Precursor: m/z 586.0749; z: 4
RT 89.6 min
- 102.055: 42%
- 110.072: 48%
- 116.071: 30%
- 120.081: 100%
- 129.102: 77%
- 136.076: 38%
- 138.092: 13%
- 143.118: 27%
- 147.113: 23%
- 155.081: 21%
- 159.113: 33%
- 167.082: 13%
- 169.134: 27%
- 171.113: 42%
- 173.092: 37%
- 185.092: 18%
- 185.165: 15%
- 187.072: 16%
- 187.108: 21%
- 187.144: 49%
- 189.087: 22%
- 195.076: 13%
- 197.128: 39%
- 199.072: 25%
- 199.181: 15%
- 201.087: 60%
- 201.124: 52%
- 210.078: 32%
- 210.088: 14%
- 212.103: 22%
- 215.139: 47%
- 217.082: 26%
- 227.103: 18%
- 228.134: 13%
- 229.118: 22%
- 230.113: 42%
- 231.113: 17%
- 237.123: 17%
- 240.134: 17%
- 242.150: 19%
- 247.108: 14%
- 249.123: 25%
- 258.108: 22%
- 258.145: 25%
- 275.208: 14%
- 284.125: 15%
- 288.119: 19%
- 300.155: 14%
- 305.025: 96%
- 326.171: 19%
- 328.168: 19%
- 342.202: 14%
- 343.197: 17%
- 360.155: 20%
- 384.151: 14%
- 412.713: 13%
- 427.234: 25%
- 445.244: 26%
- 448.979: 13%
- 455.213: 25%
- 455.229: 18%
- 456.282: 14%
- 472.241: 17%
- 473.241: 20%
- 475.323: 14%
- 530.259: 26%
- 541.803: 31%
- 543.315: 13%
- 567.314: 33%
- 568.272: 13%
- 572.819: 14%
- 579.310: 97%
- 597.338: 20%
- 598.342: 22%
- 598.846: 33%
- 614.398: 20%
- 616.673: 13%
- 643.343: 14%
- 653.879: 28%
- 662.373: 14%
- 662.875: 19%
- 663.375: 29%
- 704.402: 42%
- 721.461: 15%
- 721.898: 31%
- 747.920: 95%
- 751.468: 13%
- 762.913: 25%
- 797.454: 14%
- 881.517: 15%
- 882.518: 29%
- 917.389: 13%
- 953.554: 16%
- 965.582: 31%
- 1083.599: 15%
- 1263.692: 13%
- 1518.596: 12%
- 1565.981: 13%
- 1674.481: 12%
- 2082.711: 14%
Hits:
#1 EFTIGLSVSTLNNPFFVSLKK - very strong
Molecular formula: C110H173N25O31
Error: -1.0 ppm
Species: Bacillus subtilis
Peak labels: {"a1": 102.06, "imm. F": 120.08, "y1-18": 129.10, "y1": 147.11, "y4^3": 159.11, "GLS-18 internal": 240.13, "a2": 249.12, "GLS internal": 258.15, "y2": 275.21, "b3-18": 360.16, "b4-18": 473.24, "y4": 475.32, "b5-18": 530.26, "y10^2": 597.34, "b6-18": 643.34, "y11^2": 653.88, "y12^2": 704.40, "y6": 721.46, "y13^2": 747.92, "y14^2": 797.45, "y8": 965.58}

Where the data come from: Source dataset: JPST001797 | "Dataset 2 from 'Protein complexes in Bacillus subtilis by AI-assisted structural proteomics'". The sample comes from Bacillus subtilis subsp. subtilis str. 168. Sample details: strain: 168; material: cell debris (insoluble fraction); treatment: in-cell crosslinking with DSSO; fraction: SCX 3, SEC 7. Protease: trypsin. The instrument was Q Exactive HF.